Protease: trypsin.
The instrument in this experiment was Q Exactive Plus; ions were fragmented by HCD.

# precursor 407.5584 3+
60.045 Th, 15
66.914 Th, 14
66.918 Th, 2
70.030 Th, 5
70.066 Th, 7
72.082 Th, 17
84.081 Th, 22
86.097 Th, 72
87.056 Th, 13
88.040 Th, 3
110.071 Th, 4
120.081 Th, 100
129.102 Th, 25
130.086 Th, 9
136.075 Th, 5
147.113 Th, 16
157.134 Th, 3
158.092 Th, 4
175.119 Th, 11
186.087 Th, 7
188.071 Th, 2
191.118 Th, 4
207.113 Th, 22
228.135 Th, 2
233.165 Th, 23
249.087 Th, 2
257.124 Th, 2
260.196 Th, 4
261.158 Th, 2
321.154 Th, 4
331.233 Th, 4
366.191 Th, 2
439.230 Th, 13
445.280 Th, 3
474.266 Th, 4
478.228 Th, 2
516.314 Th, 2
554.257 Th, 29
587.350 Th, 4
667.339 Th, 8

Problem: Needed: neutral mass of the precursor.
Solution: 1219.653 Da, i.e. (m/z − 1.00728) × 3.

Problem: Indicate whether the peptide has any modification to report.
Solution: The answer is no.

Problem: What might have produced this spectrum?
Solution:
1) SFKDLNANAIK (prob. 99%)

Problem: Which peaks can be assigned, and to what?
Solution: 147.11: y1, 260.20: y2, 331.23: y3, 445.28: y4, 516.31: y5, 478.23: b4, 129.10: y1-18, 130.09: y1-17, 60.05: a1, 207.11: a2, 158.09: internal-NA-28, 186.09: internal-NA, 228.14: internal-LN, 257.12: internal-ANA, 84.08: imm(K-17), 86.10: imm(L/I), 87.06: imm(N), 88.04: imm(D), 120.08: imm(F)

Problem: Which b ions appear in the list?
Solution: b4.

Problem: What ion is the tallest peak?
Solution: At m/z 120.081 the ion is imm(F), which denotes the immonium ion of phenylalanine.